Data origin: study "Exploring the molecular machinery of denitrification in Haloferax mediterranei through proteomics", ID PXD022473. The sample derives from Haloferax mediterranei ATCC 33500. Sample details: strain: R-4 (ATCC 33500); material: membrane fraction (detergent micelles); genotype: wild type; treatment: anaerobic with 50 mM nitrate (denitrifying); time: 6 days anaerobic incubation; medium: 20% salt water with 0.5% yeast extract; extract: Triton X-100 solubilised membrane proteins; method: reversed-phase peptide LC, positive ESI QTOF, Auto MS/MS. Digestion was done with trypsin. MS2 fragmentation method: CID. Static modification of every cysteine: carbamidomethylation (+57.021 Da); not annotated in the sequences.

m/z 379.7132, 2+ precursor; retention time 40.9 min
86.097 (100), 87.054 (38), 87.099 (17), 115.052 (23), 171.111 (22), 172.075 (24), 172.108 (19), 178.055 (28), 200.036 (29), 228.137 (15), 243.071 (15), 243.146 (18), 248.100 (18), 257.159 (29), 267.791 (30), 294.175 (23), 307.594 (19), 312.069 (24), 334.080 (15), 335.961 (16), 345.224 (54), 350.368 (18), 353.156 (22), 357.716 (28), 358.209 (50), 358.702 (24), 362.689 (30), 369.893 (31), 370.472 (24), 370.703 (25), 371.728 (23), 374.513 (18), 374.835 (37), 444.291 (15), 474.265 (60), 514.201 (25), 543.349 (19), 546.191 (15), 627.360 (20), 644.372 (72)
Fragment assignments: y3 +IGR at 345.224; y4 +E at 474.265; y5 2+ +L at 294.175; y6 +G at 644.372; b1 +(+43.01)-A at 115.052; b2 +G at 172.075; a1 at 87.054; a3 at 257.159; precursor-H2O 2+ at 370.703; imm(L/I) at 86.097; imm(L/I) iso1 at 87.099
Peptide call: (+43.01)-AGLEIGR, probability 0.80
Neutral mass: 757.412 Da